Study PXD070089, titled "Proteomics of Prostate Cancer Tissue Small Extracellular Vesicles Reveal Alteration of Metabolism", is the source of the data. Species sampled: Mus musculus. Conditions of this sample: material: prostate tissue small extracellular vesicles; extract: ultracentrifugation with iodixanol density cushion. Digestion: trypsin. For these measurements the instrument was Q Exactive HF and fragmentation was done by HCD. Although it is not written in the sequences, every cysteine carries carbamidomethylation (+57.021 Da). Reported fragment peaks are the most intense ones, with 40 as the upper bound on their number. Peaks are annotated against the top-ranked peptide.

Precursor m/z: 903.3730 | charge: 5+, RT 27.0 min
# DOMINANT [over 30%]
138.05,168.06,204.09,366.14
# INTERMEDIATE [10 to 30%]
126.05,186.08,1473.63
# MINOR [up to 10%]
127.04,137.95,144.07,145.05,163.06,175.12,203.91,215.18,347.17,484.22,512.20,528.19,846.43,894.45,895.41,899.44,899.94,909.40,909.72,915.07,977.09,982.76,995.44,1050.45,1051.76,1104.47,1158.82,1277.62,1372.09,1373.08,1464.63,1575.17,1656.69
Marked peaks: -
Candidate sequences: no confident match